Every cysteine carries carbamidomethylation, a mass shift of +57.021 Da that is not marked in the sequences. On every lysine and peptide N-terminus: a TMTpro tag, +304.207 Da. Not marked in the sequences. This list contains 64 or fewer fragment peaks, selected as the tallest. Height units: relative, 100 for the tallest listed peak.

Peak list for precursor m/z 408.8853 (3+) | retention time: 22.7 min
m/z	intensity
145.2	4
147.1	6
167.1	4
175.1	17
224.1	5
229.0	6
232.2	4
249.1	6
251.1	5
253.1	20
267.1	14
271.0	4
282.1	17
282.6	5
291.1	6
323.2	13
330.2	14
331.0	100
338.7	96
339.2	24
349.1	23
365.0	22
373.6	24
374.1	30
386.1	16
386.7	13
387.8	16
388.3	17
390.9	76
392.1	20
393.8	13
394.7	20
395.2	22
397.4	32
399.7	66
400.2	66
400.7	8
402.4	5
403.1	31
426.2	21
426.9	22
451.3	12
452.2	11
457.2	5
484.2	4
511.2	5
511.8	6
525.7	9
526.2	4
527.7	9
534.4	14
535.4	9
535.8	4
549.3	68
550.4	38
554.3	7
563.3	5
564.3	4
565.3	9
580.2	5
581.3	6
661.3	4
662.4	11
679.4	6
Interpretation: EDIHNHR
Assignment confidence: almost certain, 98%
Competing matches: none
Calculated mass: 1223.6332 Da | Intensity explained: 29% | Backbone bonds with an ion: 5 of 6 | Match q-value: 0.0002 | Source protein: Cysteine dioxygenase (KY5_6357c, A0A291QIV5) | Stretches of unproven order: E1-D2
Fragment matches:
  338.7 y5^2
  549.3 b2
  400.2 b4^2
  403.1 p-H2O^3
  426.2 y3
  282.1 y4^2
  175.1 y1
  662.4 b3
  525.7 b6^2
  563.3 y4
  457.2 b5^2

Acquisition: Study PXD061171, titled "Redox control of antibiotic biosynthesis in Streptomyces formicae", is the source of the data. Taxonomy: Streptomyces formicae. The digest was prepared with trypsin. Measured on Orbitrap Eclipse (CID). Low-resolution MS/MS; allow 0.5 m/z on fragment masses.